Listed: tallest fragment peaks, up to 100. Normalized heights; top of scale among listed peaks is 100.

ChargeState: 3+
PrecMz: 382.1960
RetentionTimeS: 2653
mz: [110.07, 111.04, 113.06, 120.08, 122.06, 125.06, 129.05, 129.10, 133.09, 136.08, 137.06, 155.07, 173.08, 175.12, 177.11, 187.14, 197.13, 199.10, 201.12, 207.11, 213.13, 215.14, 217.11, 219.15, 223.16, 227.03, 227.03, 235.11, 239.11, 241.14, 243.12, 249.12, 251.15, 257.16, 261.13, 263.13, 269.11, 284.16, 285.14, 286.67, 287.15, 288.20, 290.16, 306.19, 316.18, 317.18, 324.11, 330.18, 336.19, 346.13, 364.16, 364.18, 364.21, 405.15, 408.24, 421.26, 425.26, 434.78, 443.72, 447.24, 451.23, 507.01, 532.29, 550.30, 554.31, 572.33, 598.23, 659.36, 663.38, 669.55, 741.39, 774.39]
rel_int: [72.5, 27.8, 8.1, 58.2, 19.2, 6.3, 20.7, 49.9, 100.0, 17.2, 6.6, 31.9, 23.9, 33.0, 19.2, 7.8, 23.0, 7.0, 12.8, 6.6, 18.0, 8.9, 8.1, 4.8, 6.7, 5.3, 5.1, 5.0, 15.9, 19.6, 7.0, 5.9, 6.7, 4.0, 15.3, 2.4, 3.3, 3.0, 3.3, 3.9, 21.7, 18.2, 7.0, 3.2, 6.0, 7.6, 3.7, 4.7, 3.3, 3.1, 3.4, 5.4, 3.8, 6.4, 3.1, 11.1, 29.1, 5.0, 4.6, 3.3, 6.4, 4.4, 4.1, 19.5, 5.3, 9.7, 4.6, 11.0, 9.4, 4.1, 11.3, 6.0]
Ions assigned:
H immonium	110.07
F immonium	120.08
y1	175.12
y3²⁺	213.13
a2	215.14
y4²⁺	286.67
y2	288.20
y5²⁺	330.18
y3-NH3	408.24
y3	425.26
y4	572.33
y5	659.36
y6	774.39
What it could be:
1. ELQDSFHLR - 0.99
Modifications: none; Elemental formula: C50H77N15O16; Calculated monoisotopic mass: 1143.5673 Da; Bonds covered: 6 of 8; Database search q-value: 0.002; Organism: Homo sapiens; Order not shown by the fragments: E1-Q3

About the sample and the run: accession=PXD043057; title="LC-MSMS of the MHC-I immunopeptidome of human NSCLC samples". The sample comes from Homo sapiens. Recorded for this sample: material: lung tumor tissue; clinical group: non-small cell lung carcinoma; extract: MHC class I immunoprecipitation (W6/32), eluted peptides. Take into account that no protease digestion was applied to these peptides. The spectra were recorded on orbitrap.